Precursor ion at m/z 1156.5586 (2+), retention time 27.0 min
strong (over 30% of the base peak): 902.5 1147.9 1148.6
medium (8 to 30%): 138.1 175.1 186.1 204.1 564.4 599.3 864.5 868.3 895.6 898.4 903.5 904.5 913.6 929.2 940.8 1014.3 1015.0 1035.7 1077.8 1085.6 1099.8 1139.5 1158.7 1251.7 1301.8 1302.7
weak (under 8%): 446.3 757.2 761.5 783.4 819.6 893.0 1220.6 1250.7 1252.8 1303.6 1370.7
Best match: VADFGSATFDHEHHTTIVATR, 0.99
Modified residues: none
Chemical formula: C101H150N30O33
Bonds covered: 9 of 20
Measured neutral mass: 2311.103 Da
Residues whose order the peaks leave open: V1-D3, G5-D10, T15-I17, V18-T20
Assignments: 175.1 y1; 446.3 y4; 761.5 y7; 898.4 y8; 940.8 y17^2; 1014.3 y18^2; 1035.7 y9; 1147.9 p-H2O^2; 1148.6 b11; 1301.8 y11; 1302.7 y11 M+1

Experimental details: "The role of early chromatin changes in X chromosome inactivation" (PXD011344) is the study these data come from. Organism(s): Mus musculus. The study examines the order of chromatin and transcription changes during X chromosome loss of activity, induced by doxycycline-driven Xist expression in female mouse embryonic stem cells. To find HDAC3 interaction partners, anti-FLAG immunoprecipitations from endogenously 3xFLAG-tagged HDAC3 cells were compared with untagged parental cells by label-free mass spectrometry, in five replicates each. The sample: strain: TX1072 female embryonic stem cell line or derived clone; material: embryonic stem cell nuclear extract; extract: anti-FLAG immunoprecipitation, on-bead digest. Protease for the digest: trypsin. Tandem mass spectra were obtained on Orbitrap Fusion by means of HCD fragmentation. Fragments were measured at unit resolution, so match them within 0.5 m/z.